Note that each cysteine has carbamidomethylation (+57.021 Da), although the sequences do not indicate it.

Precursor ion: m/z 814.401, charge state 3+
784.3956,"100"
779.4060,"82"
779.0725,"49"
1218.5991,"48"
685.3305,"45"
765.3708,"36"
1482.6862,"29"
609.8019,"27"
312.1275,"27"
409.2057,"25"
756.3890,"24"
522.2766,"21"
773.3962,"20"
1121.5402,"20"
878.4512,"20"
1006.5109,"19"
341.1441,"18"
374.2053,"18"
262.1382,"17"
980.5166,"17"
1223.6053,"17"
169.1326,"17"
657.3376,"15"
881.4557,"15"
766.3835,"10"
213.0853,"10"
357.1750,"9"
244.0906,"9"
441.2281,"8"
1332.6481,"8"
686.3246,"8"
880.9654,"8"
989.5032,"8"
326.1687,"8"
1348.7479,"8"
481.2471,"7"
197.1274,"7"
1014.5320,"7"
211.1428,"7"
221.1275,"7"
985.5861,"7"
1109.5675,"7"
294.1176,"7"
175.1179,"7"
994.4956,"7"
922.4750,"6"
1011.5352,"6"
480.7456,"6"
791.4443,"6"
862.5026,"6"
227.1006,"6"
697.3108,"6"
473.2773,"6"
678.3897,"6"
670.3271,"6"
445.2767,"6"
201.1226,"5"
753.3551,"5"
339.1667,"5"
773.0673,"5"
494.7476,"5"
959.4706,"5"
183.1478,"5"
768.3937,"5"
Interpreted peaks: y2 +DK (262.1382), y3 +F (409.2057), y5 2+ +EI (326.1687), y6 +N (765.3708), y7 +I (878.4512), y8 +Q (1006.5109), y9 +D (1121.5402), y10 +P (1218.5991), y10 2+ (609.8019), y11 +N (1332.6481), b3 +SSH (312.1275), b5 +PI (522.2766), b6 +Y (685.3305), b7 +V (784.3956), b8 +P (881.4557), b8 2+ (441.2281), b9 +V (980.5166), b10 +E (1109.5675), b11 +N (1223.6053), y8-NH3 (989.5032), b3-H2O (294.1176), b7-H2O (766.3835), a6 (657.3376), internal VP-CO (169.1326), internal PI-CO (183.1478), internal VP (197.1274), internal PI (211.1428), internal PD (213.0853), internal EN (244.0906), internal ENP (341.1441), internal DQI (357.1750), internal PIY (374.2053), internal PIYV (473.2773), internal PDQINE (697.3108)
ID: SSHPIYVPVENPDQINEIFDK
Conf.: 99%
Chemical formula: C110H165N27O36
Calculated mass: 2440.1911 Da
Bonds covered: 15 of 20
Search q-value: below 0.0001
Neutral mass: 2440.181 Da
Order not shown by the fragments: S1-H3, P4-I5, E17-I18, D20-K21

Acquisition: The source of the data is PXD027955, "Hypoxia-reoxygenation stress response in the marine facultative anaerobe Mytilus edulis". Species of origin: Mytilus edulis. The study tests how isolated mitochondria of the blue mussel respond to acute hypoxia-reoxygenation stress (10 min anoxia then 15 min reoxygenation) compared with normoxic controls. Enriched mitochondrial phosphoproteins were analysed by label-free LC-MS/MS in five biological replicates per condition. Recorded for this sample: material: digestive gland mitochondria; extract: phosphoprotein enrichment; treatment: hypoxia-reoxygenation (10 min anoxia, 15 min reoxygenation). Protein cleavage by trypsin. Mass spectrometer used: Q Exactive.